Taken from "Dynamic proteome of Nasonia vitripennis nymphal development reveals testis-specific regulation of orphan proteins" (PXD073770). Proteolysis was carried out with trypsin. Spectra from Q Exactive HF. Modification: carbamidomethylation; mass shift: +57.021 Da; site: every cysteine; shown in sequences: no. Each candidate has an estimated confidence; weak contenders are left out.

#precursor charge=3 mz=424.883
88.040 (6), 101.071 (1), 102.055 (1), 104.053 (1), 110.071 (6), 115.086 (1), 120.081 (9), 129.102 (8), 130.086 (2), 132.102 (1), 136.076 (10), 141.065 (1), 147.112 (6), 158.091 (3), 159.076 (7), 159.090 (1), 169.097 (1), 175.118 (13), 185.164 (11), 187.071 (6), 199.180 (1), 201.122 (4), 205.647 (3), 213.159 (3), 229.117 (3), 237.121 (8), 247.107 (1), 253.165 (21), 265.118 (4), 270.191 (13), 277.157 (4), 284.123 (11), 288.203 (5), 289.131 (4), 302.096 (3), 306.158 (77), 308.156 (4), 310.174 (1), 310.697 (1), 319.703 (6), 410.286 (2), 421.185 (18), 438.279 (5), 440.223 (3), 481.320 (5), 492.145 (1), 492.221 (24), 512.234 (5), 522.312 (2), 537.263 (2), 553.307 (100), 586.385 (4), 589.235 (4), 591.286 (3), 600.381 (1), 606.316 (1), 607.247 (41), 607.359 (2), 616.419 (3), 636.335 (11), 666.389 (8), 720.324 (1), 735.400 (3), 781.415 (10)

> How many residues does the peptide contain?
11 residues in total.

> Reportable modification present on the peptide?
No reportable modification.

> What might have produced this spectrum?
IRPADIDADMR, confident, 99%

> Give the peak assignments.
175.118 (y(1)); 306.158 (y(2)); 421.185 (y(3)); 492.221 (y(4)); 607.247 (y(5)); 720.324 (y(6)); 270.191 (b(2)); 438.279 (b(4)); 553.307 (b(5)); 277.157 (b(5)^2+); 666.389 (b(6)); 781.415 (b(7)); 158.091 (y(1)-NH3); 289.131 (y(2)-NH3); 589.235 (y(5)-H2O); 253.165 (b(2)-NH3); 410.286 (a(4)); 159.076 (internal AD-CO); 169.097 (internal PA); 187.071 (internal AD); 201.122 (internal DI-CO); 229.117 (internal DI); 284.123 (internal PAD); 302.096 (internal DAD); 440.223 (internal RPAD); 512.234 (internal PADID); 88.040 (imm. D); 104.053 (imm. M)

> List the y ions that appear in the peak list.
y1, y2, y3, y4, y5 and y6.

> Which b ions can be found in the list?
b2, b4, b5, b6 and b7.

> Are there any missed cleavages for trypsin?
No missed cleavages.

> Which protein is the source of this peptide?
Class II aldolase/adducin N-terminal domain-containing protein (A0A7M7QRK8), residues 70 to 80 (other genes whose proteins hold it: 13).